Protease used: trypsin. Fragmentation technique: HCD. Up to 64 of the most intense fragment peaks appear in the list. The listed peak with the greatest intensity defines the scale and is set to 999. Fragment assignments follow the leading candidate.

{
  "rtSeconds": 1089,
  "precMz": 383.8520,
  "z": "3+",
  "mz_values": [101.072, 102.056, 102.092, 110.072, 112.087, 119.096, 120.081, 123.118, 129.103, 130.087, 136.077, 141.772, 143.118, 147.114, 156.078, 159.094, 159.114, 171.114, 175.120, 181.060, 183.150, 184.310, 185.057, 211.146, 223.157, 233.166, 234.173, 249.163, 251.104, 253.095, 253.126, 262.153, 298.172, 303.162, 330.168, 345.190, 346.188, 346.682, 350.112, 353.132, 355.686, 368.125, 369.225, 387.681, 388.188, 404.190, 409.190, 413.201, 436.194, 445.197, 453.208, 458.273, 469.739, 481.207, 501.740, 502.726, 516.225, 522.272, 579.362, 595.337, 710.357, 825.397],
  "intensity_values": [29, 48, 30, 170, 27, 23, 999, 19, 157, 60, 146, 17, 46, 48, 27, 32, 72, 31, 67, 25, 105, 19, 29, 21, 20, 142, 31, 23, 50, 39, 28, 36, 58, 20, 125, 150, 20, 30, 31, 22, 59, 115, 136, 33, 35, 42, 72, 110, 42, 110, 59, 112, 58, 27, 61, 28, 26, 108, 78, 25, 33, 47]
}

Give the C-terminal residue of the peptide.
R = arginine.

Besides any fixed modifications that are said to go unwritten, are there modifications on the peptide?
Yes, modified as follows: oxidation on M7.

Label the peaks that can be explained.
- y1+ +R, 175.120
- y2+ +S, 262.153
- y3+ +M[Oxidation], 409.190
- y4+ +I, 522.272
- y5++ +H, 330.168
- y6++ +D, 387.681
- y7++ +D, 445.197
- y8++ +I, 501.740
- y3-CH4SO+, 345.190
- y4-CH4SO+, 458.273
- y4-NH3++, 253.126
- y5-CH4SO+, 595.337
- y5-CH4SO++, 298.172
- y6-CH4SO+, 710.357
- y6-CH4SO++, 355.686
- y7-CH4SO++, 413.201
- y7-H2O++, 436.194
- y8-CH4SO++, 469.739
- a2+, 233.166
- DH internal, 253.095
- DDH internal, 368.125
- IDDH internal, 481.207
- Imm-H, 110.072
- Imm-R-NH3, 112.087
- Imm-F, 120.081

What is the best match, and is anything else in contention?
#1 FIDDHIM[Oxidation]SR - firm, 99%

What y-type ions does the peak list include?
y1, y2, y3, y4, y5, y6, y7 and y8.

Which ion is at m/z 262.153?
Ion: y2+. m/z: 262.153. Corresponds to the last 2 residues (SR), charge 1+.

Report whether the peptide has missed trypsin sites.
No missed sites.

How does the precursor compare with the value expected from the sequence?
Calculated m/z: 383.8501; error: +5.0 ppm.